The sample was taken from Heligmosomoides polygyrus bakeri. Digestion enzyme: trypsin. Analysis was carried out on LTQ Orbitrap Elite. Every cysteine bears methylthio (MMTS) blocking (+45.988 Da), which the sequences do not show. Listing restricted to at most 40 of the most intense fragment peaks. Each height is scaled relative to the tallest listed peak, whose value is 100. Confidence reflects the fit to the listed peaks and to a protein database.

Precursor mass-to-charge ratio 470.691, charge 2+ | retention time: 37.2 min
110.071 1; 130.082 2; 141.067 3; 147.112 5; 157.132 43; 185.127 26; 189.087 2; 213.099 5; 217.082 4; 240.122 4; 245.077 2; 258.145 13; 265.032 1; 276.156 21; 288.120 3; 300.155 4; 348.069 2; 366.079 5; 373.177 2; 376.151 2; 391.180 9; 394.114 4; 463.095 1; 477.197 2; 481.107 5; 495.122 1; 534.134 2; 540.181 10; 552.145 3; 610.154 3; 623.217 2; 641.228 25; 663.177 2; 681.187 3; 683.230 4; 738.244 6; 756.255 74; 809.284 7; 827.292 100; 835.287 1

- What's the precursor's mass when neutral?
  The neutral mass is 939.367 Da, from (m/z − 1.00728) × 2.

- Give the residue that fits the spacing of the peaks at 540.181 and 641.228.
  The match is threonine (T): gap 101.047, residue mass 101.048.

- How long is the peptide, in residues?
  It has 8 residues.

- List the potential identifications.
  IADTCDEK
Match confidence: very high

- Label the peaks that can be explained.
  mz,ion
827.29,y7
756.26,y6
157.13,a2
185.13,b2
641.23,y5
276.16,y2
258.15,y2-18
540.18,y4
391.18,y3
809.28,y7-18
738.24,y6-18
481.11,internal DTCD
147.11,y1
366.08,internal DTC
217.08,internal DT
300.16,b3
288.12,internal ADT
348.07,internal DTC-18
373.18,y3-18
623.22,y5-18
245.08,internal DE
189.09,internal DT-28
495.12,internal TCDE
265.03,internal CD